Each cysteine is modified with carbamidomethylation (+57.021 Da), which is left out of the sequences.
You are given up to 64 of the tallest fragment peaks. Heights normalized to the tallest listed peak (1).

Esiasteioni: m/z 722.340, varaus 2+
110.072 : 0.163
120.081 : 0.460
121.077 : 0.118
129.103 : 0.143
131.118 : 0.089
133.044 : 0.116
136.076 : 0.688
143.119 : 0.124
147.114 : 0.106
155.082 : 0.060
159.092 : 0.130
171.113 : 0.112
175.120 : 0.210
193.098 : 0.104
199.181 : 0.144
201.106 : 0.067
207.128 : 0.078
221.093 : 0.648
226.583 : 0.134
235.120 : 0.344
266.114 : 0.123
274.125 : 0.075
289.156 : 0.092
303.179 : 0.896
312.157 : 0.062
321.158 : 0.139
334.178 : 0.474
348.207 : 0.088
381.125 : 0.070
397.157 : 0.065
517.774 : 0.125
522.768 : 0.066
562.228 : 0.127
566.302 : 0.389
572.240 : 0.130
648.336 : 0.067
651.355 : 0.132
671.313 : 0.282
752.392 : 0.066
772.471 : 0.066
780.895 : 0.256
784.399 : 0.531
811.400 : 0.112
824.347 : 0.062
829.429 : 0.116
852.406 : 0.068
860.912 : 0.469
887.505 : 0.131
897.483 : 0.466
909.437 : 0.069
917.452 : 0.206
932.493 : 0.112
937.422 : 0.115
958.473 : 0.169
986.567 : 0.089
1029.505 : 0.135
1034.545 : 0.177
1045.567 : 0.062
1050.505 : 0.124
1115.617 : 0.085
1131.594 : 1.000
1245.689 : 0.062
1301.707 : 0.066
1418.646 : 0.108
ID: EGPMAFYSEWVK [probable, 90%]
PTMs: none; Molecular formula: C68H94N14O19S; Explained intensity: 18%; Cleavages seen: 5 of 11; Protein: Protein PLASTID TRANSCRIPTIONALLY ACTIVE 12, chloroplastic (PTAC12, F4IHY7); Location: 304-315; Protein's organism: Arabidopsis thaliana; Observed mass: 1442.665 Da
Labelled peaks: y1 at 147.114; y5 at 648.336; y6 at 811.400; y7 at 958.473; y8 at 1029.505; y1-H2O at 129.103; b3-H2O at 266.114; b4-H2O at 397.157; imm F at 120.081; imm Y at 136.076; imm W at 159.092

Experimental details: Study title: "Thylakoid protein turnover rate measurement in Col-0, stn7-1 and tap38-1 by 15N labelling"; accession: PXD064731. The sample originates from Arabidopsis thaliana. Enzymatic digestion was performed using trypsin. Mass spectrometer Orbitrap Exploris 240, fragmentation HCD.